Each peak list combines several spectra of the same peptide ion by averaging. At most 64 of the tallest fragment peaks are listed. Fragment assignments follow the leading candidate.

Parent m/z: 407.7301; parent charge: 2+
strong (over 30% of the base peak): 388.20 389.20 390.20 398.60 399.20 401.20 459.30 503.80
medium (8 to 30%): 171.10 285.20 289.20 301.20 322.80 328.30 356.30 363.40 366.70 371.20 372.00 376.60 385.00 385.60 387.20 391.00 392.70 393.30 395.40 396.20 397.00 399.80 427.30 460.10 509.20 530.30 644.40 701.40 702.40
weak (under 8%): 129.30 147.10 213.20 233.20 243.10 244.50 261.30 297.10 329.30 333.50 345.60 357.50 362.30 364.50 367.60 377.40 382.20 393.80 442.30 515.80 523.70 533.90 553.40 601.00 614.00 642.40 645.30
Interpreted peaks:
171.10: b2
285.20: b3
289.20: y2
322.80: y6²⁺
356.30: b4
371.20: y3-NH3
388.20: y3
398.60: precursor-H2O²⁺
427.30: b5
442.30: y4-NH3
459.30: y4
460.10: y4 13C
530.30: y5
644.40: y6
645.30: y6 13C
701.40: y7
Sequence: IGNAAVNR, probability 99%
Protein: Probable ribosylation factor GTPase-activating protein cnt6 (cnt6, Q10165)
Residues the ladder does not order: N7-R8

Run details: Derived from Schizosaccharomyces pombe. The data were collected using CID fragmentation. Fragment tolerance: 0.5 m/z.